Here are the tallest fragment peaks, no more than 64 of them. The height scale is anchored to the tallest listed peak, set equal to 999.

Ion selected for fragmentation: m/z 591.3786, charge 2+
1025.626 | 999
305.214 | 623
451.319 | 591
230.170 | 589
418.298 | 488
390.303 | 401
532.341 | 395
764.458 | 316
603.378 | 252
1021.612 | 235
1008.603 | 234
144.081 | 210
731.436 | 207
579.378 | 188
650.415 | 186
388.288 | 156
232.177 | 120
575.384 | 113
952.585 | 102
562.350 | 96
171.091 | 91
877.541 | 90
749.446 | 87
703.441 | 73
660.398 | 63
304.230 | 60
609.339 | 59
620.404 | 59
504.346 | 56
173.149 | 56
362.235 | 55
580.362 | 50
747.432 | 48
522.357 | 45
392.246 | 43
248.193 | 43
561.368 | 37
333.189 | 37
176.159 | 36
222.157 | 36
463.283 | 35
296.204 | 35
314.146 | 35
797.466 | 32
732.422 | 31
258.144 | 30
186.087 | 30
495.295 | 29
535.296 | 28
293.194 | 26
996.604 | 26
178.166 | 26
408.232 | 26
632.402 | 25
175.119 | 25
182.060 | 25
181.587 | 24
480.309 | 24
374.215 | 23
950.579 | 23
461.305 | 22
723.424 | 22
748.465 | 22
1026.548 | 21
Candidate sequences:
  (tmtpro)-LGGAGAK(tmtpro): 0.70
Assigned peaks: 305.214 cleaved tag, 451.319 y1, 418.298 b1, 390.303 a1, 532.341 b3, 764.458 y6, 603.378 b4, 731.436 b6, 579.378 y3, 650.415 y4, 575.384 a4, 562.350 y3-NH3, 703.441 a6, 660.398 b5, 504.346 a3, 747.432 y6-NH3, 522.357 y2, 561.368 y3-H2O, 186.087 int GGA, 632.402 y4-H2O, 374.215 y6-NH3++

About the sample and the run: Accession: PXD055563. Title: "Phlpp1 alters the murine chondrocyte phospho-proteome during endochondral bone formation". Derived from Mus musculus. The sample: material: chondrocytes; extract: total protein (unenriched); fraction: 01. Cleaved with trypsin. The instrument was Orbitrap Fusion Lumos.